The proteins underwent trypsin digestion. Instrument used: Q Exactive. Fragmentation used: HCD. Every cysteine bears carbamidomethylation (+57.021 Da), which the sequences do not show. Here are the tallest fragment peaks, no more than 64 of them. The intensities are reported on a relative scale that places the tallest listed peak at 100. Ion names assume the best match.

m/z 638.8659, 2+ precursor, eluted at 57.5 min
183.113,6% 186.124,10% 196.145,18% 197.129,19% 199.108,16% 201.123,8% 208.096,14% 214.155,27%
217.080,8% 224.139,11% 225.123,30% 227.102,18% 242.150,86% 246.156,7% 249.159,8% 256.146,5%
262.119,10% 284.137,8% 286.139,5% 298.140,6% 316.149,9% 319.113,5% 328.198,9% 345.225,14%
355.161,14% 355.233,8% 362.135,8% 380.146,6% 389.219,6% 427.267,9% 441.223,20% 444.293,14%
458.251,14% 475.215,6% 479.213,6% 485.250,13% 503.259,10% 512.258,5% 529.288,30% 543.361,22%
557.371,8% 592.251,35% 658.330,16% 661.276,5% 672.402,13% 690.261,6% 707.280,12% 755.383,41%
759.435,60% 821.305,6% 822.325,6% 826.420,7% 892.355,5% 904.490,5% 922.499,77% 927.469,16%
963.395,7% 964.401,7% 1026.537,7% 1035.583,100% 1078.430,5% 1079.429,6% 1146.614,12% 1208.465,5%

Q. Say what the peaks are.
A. 214.155: a2, 217.080: internal-SE, 224.139: b2-H2O, 225.123: b2-NH3, 242.150: b2, 298.140: internal-SEV-H2O, 316.149: internal-SEV, 328.198: y3-NH3, 345.225: y3, 355.233: b3, 362.135: internal-YSE-H2O, 380.146: internal-YSE, 427.267: y4-NH3, 444.293: y4, 479.213: internal-YSEV, 543.361: y5, 672.402: y6, 759.435: y7, 904.490: y8-H2O, 922.499: y8, 1035.583: y9, 1146.614: y10-NH3

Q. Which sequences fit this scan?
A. LQLYSEVVGLR - 0.99
Apparently also in the isolation window: DGLTNNCIVTAPEAPWR (3+, m/z 638.64): 286.139: b3, 458.251: y3, 529.288: y4, 658.330: y5, 755.383: y6, 826.420: y7, 927.469: y8, 1026.537: y9